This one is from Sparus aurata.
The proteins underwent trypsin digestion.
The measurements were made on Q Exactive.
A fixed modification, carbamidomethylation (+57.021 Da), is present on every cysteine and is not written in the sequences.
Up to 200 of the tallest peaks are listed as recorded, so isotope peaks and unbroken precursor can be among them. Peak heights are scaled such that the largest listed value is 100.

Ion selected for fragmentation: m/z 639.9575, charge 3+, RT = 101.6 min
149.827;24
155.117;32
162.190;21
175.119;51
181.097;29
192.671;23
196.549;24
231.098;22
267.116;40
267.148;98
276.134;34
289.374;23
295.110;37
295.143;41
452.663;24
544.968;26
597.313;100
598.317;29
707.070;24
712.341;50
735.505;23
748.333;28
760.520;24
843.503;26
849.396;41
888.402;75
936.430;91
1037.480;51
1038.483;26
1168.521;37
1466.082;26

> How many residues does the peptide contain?
Length: 15 residues.

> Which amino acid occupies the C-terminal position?
Arginine, R.

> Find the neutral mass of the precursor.
Mass (neutral) 1916.851 Da, computed as (m/z − 1.00728) × 3.

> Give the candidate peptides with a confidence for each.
{"FFQPTEMTSHDFFQR": "high, 99%"}

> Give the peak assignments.
597.31 y4, 267.15 a2, 936.43 y7, 1037.48 y8, 175.12 y1, 712.34 y5, 295.14 b2, 849.40 y6, 1168.52 y9, 276.13 int FQ, 598.32 y4 13C, 748.33 y12^2, 1038.48 y8 13C, 231.10 int TE

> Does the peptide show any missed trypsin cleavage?
Count: 0.

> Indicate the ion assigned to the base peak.
m/z 597.313 represents y4, namely the last 4 residues (FFQR), charge 1+.

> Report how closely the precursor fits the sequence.
The calculated m/z comes out at 639.9578, for an error of -0.5 ppm.

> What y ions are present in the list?
y1, y4, y5, y6, y7, y8, y9 and y12.